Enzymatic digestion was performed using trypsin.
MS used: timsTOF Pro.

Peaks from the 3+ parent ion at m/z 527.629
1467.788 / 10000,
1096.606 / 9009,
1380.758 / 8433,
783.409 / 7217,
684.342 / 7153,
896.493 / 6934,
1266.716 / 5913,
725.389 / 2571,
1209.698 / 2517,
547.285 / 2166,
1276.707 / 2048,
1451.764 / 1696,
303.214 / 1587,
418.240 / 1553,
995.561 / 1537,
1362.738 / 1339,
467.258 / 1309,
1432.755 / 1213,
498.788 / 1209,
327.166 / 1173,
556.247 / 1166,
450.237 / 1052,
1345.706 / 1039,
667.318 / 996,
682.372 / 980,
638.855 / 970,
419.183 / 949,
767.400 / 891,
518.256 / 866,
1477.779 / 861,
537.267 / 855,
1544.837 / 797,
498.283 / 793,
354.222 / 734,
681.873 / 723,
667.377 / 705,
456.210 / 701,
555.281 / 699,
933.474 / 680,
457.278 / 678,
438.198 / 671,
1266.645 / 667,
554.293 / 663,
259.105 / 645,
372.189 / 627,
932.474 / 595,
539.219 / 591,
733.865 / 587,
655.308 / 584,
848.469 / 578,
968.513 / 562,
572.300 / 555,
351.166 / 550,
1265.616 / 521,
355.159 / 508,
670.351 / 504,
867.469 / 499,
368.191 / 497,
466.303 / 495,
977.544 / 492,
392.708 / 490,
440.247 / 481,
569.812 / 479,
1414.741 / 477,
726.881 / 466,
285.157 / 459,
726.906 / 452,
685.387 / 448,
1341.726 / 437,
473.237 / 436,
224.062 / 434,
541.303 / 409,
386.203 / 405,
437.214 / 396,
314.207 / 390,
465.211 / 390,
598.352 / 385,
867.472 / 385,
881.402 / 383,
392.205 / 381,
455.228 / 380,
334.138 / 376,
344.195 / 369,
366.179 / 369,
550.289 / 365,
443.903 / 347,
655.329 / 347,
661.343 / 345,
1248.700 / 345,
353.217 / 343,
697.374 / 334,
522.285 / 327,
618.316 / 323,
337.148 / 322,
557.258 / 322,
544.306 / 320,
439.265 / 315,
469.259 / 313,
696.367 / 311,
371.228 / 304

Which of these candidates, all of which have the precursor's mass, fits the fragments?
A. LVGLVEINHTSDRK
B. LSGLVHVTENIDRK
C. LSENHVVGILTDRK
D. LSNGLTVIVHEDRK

D = LSNGLTVIVHEDRK.

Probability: 99%
Fragment matches: y13 (1467.788), y9 (1096.606), y12 (1380.758), y6 (783.409), y5 (684.342), y7 (896.493), y11 (1266.716), y13-H2O^2 (725.389), y10 (1209.698), y4 (547.285), y2 (303.214), y3 (418.240), y8 (995.561), y12-H2O (1362.738), b5-H2O (467.258), y5-NH3 (667.318), y12-NH3^2 (682.372), y8^2 (498.283), y12-H2O^2 (681.873), b7-H2O (667.377), int SNG (259.105), b4 (372.189), b4-NH3 (355.159), y8-H2O (977.544), int NGL (285.157), b7 (685.387), int NGLT (386.203), int LTV (314.207), y6^2 (392.205), a4 (344.195), int VHE (366.179), y11-H2O (1248.700), int GLTV (371.228)